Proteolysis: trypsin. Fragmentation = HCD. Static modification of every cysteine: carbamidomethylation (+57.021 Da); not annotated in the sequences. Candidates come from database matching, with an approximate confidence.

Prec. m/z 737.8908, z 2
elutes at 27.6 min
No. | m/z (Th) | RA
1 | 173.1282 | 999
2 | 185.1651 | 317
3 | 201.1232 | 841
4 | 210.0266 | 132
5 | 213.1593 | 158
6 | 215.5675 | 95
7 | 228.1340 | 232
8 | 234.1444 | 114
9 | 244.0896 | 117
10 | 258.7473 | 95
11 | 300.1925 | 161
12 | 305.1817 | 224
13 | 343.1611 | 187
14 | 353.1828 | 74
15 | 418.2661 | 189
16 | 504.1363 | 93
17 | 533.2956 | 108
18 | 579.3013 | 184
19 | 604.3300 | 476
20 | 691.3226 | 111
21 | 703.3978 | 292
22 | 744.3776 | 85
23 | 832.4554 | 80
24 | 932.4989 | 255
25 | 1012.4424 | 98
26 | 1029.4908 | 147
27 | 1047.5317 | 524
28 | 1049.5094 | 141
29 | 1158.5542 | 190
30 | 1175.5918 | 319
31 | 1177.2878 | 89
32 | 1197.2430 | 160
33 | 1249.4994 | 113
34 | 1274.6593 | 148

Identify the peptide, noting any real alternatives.
SIVQDTQVGELASK, 0.99

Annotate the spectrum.
a_2 at 173.1282, internal IV-CO at 185.1651, b_2 at 201.1232, internal IV at 213.1593, internal VQ at 228.1340, y_2 at 234.1444, b_3 at 300.1925, y_3 at 305.1817, internal VQD at 343.1611, y_4 at 418.2661, y_6 at 604.3300, y_7 at 703.3978, y_9 at 932.4989, y_10 at 1047.5317, y_11-NH3 at 1158.5542, y_11 at 1175.5918, y_12 at 1274.6593